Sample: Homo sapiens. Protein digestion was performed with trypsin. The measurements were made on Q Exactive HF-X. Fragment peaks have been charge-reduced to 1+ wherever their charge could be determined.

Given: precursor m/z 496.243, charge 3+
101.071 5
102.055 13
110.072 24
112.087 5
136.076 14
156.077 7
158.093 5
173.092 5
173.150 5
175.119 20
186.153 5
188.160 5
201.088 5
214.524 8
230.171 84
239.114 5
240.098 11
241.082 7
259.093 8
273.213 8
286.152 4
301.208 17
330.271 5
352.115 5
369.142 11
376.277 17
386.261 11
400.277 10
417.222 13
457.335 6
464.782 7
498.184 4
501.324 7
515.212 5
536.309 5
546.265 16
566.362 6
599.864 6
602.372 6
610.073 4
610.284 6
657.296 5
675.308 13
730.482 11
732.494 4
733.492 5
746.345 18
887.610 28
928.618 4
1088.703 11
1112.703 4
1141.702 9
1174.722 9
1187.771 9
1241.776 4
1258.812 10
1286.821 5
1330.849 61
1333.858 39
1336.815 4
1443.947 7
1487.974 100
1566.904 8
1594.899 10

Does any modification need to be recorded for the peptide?
No modification to report.

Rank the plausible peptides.
QQEELLAEENQR
Estimated confidence: 99%

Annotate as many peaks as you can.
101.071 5 a1
102.055 13 imm(E)
110.072 24 unassigned
112.087 5 imm(R-NH3)
136.076 14 unassigned
156.077 7 unassigned
158.093 5 y1-NH3
173.092 5 unassigned
173.150 5 unassigned
175.119 20 y1
186.153 5 unassigned
188.160 5 unassigned
201.088 5 unassigned
214.524 8 unassigned
230.171 84 unassigned
239.114 5 b2-H2O
240.098 11 b2-NH3
241.082 7 unassigned
259.093 8 unassigned
273.213 8 unassigned
286.152 4 y2-NH3
301.208 17 unassigned
330.271 5 unassigned
352.115 5 unassigned
369.142 11 b3-NH3
376.277 17 unassigned
386.261 11 unassigned
400.277 10 unassigned
417.222 13 y3
457.335 6 unassigned
464.782 7 unassigned
498.184 4 b4-NH3
501.324 7 unassigned
515.212 5 b4
536.309 5 unassigned
546.265 16 y4
566.362 6 unassigned
599.864 6 unassigned
602.372 6 unassigned
610.073 4 unassigned
610.284 6 b5-H2O
657.296 5 y5-H2O
675.308 13 y5
730.482 11 unassigned
732.494 4 unassigned
733.492 5 unassigned
746.345 18 y6
887.610 28 unassigned
928.618 4 unassigned
1088.703 11 unassigned
1112.703 4 unassigned
1141.702 9 unassigned
1174.722 9 unassigned
1187.771 9 unassigned
1241.776 4 unassigned
1258.812 10 unassigned
1286.821 5 unassigned
1330.849 61 unassigned
1333.858 39 unassigned
1336.815 4 unassigned
1443.947 7 unassigned
1487.974 100 unassigned
1566.904 8 unassigned
1594.899 10 unassigned

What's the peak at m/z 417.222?
The signal at m/z 417.222 is annotated y3: the last 3 residues (NQR), charge 1+.